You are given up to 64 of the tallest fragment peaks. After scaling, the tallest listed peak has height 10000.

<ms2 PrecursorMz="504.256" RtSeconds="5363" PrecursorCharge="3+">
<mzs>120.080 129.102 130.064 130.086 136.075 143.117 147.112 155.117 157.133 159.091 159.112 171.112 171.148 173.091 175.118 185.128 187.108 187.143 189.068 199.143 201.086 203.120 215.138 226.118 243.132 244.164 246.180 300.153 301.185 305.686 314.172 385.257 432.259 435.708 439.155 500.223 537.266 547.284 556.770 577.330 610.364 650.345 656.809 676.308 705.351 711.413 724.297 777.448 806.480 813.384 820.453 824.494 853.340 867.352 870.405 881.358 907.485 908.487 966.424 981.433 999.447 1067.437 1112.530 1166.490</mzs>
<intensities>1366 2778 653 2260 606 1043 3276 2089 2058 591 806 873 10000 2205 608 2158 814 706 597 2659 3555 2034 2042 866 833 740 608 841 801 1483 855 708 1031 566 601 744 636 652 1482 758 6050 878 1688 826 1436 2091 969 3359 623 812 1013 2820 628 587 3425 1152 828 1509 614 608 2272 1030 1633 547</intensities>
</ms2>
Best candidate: VVAELEGHEDWVK [99%]
Chemical formula: C68H103N17O22; Calculated monoisotopic mass: 1509.7464 Da; Matched intensity: 40%; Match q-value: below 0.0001
Peak annotations: 171.148 a2, 870.405 y7, 147.112 y1, 129.102 y1-H2O, 199.143 b2, 999.447 y8, 130.086 y1-NH3, 656.809 y11²⁺, 1112.530 y9, 556.770 y9²⁺, 432.259 y3, 314.172 int. AEL, 300.153 int. VAE, 813.384 y6, 500.223 y8²⁺, 547.284 y4, 981.433 y8-H2O, 246.180 y2, 439.155 int. GHED, 159.091 imm(W), 435.708 y7²⁺
Likely co-fragmented peptide: VMTVYLGPK, 2+, precursor 504.28. Ions: 244.164 y2, 301.185 y3, 577.330 y5, 777.448 y7, 908.487 y8

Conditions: Sample: Saccharomyces cerevisiae. Digestion protease: trypsin. Recorded on Q Exactive.